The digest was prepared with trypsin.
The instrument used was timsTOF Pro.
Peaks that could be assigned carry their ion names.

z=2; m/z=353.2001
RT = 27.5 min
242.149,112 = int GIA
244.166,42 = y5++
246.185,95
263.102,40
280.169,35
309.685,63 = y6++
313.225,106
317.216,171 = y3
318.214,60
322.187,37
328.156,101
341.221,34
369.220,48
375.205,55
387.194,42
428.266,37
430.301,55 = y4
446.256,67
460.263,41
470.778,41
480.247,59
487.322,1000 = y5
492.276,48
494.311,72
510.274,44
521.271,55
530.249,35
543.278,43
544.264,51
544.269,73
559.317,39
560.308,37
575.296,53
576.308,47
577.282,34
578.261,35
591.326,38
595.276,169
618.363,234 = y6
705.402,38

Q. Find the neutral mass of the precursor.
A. The m/z less the proton mass (1.00728), all multiplied by 2, is 704.386 Da.

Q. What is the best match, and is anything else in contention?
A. SMGIAVK
Confidence in the match: 99%
Next best: none found

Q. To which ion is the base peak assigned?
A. That peak, m/z 487.322, is y5: the last 5 residues (GIAVK), charge 1+.

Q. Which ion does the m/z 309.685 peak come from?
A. The ion y6++ gives the peak at m/z 309.685; it corresponds to the last 6 residues (MGIAVK), charge 2+.

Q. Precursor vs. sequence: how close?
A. The deviation from the calculated m/z of 353.2018 is -4.9 ppm.

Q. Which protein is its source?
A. Large ribosomal subunit protein uL11 (rplK, A0AA95HTA9), residues 134 to 140.